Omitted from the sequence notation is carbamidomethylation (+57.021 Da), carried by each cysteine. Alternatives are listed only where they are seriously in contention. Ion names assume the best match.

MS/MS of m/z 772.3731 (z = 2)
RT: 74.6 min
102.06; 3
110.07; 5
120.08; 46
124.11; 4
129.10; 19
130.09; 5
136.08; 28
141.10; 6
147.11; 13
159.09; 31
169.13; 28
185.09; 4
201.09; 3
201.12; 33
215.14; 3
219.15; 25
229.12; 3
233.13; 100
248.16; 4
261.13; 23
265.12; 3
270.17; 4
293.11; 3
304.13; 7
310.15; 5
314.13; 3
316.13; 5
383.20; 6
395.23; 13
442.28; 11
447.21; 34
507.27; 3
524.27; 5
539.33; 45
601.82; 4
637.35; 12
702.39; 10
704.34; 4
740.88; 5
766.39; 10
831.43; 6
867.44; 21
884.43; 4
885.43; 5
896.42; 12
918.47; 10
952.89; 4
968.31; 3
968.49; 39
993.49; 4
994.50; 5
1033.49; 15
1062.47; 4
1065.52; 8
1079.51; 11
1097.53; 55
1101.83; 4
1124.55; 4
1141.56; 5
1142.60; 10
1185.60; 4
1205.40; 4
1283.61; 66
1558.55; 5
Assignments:
233.13	a2
1283.61	y10
1097.53	y9
120.08	imm F
968.49	y8
447.21	b3
159.09	imm W
261.13	b2
867.44	y7
129.10	y1-H2O
395.23	y3
147.11	y1
637.35	y5
1079.51	y9-H2O
766.39	y6
383.20	b3-CH4SO
524.27	y4
130.09	y1-NH3
316.13	int WE
248.16	y2
102.06	imm E
Peptide call: M[Oxidation]LWETTELEFTK (0.99)
Mods: oxidation on M1; Formula: C70H106N14O23S; Monoisotopic mass: 1542.7276 Da; Precursor error: +2.6 ppm; Backbone bonds with an ion: 10 of 11; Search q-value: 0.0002; Residues the ladder does not order: M1-L2

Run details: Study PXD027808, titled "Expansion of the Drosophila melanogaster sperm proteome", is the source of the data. This sample is of Drosophila melanogaster origin. Experimental condition: strain: w1118; material: sperm from seminal vesicles; time: 7 days old; medium: cornmeal medium. The digest was prepared with trypsin. Recorded on Q Exactive.